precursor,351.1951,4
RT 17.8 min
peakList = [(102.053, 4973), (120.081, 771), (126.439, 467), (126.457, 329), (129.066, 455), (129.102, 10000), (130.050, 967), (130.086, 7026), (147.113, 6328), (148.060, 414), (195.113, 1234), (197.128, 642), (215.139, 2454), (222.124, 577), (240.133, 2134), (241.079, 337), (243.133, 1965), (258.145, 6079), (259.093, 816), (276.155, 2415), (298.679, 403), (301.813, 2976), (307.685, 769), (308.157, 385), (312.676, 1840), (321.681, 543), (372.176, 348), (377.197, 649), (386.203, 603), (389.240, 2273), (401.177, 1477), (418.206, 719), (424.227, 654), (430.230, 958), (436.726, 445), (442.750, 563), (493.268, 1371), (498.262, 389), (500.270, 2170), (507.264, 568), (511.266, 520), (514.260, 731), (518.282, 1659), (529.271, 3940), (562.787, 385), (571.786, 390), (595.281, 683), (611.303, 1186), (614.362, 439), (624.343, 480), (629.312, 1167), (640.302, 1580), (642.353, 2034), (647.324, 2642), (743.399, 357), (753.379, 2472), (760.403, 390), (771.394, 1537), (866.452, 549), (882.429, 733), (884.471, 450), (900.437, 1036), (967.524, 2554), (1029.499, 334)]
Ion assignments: y1 +K = 147.113, y2 +E = 276.155, y3 +L = 389.240, y4 +E = 518.282, y5 +E = 647.324, y6 +L = 760.403, y10^3+ = 430.230, b2 +LE = 243.133, b4 +RD = 514.260, b5 +K = 642.353, b5^2+ = 321.681, b7 +LE = 884.471, b7^2+ = 442.750, b8^2+ +E = 507.264, y1-H2O = 129.102, y1-NH3 = 130.086, y2-H2O = 258.145, y4-H2O = 500.270, y5-H2O = 629.312, y8-H2O^2+ = 493.268, b5-H2O = 624.343, b5-H2O^2+ = 312.676, b8-H2O^2+ = 498.262, a2 = 215.139, a5 = 614.362, internal EE-H2O = 241.079, internal EE = 259.093, internal LEE = 372.176, internal ERD = 401.177, internal ERDK = 529.271, imm(E) = 102.053
Shortlist:
- LERDKLEELEK: 0.99
Modified residues: none | Chemical formula: C60H104N16O22 | Calculated mass: 1400.7511 Da | Mass error: +0.1 ppm | From protein: Calcium-binding protein NCS-1 (SMACR_01765, A0A8S9A6N4) | Residues: 8-18 | Neutral mass: 1400.751 Da

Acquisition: Sampled organism(s): Sordaria macrospora. Protease for the digest: trypsin.